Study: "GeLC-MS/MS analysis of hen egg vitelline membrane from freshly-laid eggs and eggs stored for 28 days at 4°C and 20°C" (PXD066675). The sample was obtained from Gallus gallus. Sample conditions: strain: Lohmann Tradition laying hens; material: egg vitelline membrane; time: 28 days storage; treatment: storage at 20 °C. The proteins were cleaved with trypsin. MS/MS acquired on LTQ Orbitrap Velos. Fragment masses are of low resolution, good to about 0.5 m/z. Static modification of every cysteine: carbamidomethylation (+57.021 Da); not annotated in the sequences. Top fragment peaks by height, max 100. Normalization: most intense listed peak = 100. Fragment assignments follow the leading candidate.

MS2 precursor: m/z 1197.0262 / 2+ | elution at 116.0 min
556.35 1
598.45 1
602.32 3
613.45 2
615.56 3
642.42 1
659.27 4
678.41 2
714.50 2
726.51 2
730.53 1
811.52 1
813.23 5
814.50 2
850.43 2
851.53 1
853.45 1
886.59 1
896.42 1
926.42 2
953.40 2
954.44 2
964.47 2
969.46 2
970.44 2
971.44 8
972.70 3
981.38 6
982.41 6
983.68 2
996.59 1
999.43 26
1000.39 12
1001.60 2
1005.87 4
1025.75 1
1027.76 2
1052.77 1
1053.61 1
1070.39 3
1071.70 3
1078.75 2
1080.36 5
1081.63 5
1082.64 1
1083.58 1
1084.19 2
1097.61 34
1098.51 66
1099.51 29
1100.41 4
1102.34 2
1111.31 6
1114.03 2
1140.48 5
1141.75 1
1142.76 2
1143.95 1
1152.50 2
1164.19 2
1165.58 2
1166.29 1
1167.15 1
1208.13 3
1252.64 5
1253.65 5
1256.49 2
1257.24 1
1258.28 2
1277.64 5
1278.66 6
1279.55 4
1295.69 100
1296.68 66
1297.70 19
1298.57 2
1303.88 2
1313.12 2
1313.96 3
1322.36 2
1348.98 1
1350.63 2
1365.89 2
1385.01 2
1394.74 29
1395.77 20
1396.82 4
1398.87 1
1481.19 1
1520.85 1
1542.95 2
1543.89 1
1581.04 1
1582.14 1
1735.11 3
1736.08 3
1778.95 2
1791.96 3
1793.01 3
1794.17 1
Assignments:
- 602.32: b(6)
- 613.45: y(5)
- 659.27: b(7)
- 813.23: b(9)
- 926.42: y(8)-NH3
- 971.44: a(10)
- 981.38: b(10)-H2O
- 999.43: b(10)
- 1097.61: y(10)
- 1098.51: b(11)
- 1099.51: b(11) isotope
- 1111.31: y(21)++
- 1277.64: y(12)-H2O
- 1295.69: y(12)
- 1394.74: y(13)
- 1395.77: y(13) isotope
- 1791.96: y(17)
- 1793.01: y(17) isotope
Possible peptides:
* GDPDGCGPGWVPTPGGCLGFFSR (confident)
Modified residues: only the fixed ones
Chemical formula: C105H149N29O32S2
Precursor mass error: +0.6 ppm
Share of listed intensity explained: 56%
Taxon: Gallus gallus
Neutral mass: 2392.038 Da